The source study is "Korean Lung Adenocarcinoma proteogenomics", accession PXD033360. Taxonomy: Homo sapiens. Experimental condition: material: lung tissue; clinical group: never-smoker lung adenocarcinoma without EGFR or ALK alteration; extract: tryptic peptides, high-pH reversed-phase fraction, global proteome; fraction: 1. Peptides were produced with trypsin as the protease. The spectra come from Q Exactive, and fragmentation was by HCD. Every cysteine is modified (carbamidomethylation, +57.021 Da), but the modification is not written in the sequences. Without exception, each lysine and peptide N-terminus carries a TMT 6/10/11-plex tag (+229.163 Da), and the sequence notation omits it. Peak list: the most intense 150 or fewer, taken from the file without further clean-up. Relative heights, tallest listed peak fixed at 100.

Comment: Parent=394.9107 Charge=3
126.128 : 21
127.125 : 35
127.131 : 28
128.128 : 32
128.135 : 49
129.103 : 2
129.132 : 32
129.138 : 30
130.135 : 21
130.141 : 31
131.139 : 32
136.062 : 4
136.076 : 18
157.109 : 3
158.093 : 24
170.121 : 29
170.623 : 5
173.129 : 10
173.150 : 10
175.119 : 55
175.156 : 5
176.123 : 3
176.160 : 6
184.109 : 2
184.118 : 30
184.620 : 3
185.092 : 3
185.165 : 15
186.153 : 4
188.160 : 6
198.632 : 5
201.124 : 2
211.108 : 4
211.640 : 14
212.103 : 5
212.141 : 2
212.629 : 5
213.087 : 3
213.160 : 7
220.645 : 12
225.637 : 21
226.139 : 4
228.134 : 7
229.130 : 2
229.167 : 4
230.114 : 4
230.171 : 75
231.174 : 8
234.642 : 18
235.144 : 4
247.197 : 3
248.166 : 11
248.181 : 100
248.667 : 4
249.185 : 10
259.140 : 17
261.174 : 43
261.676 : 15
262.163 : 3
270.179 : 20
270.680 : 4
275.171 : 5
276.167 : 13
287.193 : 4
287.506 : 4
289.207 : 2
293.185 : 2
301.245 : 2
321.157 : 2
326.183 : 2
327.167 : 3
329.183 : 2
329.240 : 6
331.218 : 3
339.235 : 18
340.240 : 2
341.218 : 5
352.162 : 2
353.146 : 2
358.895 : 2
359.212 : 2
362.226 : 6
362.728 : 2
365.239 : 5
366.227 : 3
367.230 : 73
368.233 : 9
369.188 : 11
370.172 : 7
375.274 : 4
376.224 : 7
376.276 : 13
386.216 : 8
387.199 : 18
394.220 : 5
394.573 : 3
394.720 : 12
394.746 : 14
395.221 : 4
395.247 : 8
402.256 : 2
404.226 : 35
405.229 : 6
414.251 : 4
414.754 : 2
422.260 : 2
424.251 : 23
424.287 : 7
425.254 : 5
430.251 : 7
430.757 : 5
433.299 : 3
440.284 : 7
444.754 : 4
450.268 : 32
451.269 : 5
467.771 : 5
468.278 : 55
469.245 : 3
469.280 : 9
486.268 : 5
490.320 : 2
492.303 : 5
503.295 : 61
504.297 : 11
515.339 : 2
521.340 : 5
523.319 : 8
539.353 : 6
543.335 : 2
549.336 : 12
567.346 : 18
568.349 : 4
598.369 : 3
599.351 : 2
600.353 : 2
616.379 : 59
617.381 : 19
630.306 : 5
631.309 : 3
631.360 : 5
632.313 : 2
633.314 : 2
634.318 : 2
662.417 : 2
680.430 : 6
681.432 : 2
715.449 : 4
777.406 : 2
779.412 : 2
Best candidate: HTVLVQTR (firm)
Mods: only the fixed ones
Chemical formula: C49[13C]4H92N15[15N]O14
Error: +1.6 ppm
Bonds covered: 7 of 7
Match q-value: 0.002
Source protein: Fibronectin (FN1, P02751)
Position in protein: 404-411
Species: Homo sapiens
Peptide ends: one end was not made by the enzyme
Interpreted peaks: {"230.171": "tag ion", "367.230": "b1", "503.295": "y4", "616.379": "y5", "175.119": "y1", "468.278": "b2", "128.135": "reporter", "127.125": "reporter", "404.226": "y3", "450.268": "b2-H2O", "128.128": "reporter", "131.139": "reporter", "129.132": "reporter", "130.141": "reporter", "129.138": "reporter", "184.118": "b1 2+", "127.131": "reporter", "158.093": "y1-NH3", "126.128": "reporter", "130.135": "reporter", "225.637": "b2-H2O 2+", "617.381": "y5 iso1", "387.199": "y3-NH3", "339.235": "a1", "234.642": "b2 2+", "567.346": "b3", "259.140": "y2-NH3", "185.165": "internal VL-CO", "276.167": "y2", "549.336": "b3-H2O", "504.297": "y4 iso1", "173.129": "internal TV-CO", "368.233": "b1 iso1", "469.280": "b2 iso1", "386.216": "y3-H2O", "231.174": "tag ion iso1", "213.160": "internal VL", "440.284": "a2", "228.134": "internal VQ", "680.430": "b4", "539.353": "a3", "405.229": "y3 iso1", "451.269": "b2-H2O iso1", "212.103": "internal QT-H2O", "486.268": "y4-NH3", "341.218": "internal LVQ", "275.171": "b3-H2O 2+", "568.349": "b3 iso1", "715.449": "y6", "226.139": "b2-H2O 2+ iso1", "230.114": "internal QT", "235.144": "b2 2+ iso1", "184.620": "b1 2+ iso1", "176.123": "y1 iso1", "157.109": "y1-H2O", "598.369": "y5-H2O", "201.124": "internal TV", "681.432": "b4 iso1", "329.183": "internal VQT", "662.417": "b4-H2O", "340.240": "a1 iso1", "599.351": "y5-NH3"}